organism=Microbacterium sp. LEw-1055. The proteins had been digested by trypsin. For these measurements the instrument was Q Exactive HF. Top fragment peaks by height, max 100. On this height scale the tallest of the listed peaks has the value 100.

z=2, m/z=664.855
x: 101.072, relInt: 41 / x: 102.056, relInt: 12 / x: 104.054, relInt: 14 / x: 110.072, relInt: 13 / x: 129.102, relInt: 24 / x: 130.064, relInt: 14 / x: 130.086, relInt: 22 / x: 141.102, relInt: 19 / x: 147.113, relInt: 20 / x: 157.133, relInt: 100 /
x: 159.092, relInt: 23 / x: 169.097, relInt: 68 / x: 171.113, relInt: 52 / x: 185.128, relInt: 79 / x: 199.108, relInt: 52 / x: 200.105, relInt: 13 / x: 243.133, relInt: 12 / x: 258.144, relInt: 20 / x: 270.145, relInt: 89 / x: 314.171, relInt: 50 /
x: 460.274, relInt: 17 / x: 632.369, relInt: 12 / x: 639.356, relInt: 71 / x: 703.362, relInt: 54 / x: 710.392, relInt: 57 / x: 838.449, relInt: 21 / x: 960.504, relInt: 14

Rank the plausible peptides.
1. TPAVQEATAALEK, 99%

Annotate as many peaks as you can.
270.145 b3, 171.113 a2, 199.108 b2, 314.171 int. ALE, 101.072 imm(Q), 129.102 y1-H2O, 130.086 y1-NH3, 147.113 y1, 258.144 y2-H2O, 460.274 y4, 960.504 y9, 632.369 y6, 102.056 imm(E)

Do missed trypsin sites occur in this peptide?
Zero.